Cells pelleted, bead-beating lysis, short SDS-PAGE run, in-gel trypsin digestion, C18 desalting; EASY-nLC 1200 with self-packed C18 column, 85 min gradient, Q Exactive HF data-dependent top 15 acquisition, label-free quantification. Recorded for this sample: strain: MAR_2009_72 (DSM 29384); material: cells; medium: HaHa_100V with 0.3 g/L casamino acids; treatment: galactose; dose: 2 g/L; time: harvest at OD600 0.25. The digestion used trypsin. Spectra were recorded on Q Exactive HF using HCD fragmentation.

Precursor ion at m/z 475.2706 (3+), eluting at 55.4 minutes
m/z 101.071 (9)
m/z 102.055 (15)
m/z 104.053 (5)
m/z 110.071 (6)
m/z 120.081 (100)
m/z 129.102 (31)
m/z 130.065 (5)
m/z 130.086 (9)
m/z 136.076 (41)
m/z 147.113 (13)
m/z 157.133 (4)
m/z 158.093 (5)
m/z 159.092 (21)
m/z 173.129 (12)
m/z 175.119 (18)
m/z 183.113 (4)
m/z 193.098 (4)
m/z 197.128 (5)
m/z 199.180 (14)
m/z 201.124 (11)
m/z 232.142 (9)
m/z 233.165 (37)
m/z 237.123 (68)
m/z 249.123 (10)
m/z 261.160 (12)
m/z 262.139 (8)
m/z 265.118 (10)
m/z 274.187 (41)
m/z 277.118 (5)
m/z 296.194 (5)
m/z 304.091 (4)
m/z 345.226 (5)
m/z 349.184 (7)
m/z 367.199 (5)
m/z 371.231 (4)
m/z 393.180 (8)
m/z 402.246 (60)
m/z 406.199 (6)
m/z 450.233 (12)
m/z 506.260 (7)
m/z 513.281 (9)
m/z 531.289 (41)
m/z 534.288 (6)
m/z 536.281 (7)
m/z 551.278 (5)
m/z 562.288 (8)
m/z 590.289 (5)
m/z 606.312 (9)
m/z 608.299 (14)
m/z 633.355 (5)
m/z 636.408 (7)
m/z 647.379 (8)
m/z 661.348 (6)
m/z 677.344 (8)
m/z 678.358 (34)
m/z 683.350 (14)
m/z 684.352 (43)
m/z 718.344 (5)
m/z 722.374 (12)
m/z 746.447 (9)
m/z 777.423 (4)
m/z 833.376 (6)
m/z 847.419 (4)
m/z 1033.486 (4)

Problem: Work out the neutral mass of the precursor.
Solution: Take the m/z, subtract 1.00728, multiply what remains by 3, and you get 1422.790 Da.

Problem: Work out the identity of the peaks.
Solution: imm. E 102.055 | imm. F 120.081 | imm. Y 136.076 | y1-17 158.093 | y1 175.119 | y2 232.142 | y3 345.226 | b3 371.231 | y4 402.246 | int. ELY 406.199 | y5-18 513.281 | y5 531.289 | b5 647.379 | y6 678.358 | b6 746.447 | y7 777.423

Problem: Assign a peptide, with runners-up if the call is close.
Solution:
  IKELYVFEGLGR (firm, 99%)
Probable second peptide in the scan: FIISLDQGTTSSR [z=3] - b2 261.160 | y3 349.184 | y4 450.233 | y5 551.278 | y6 608.299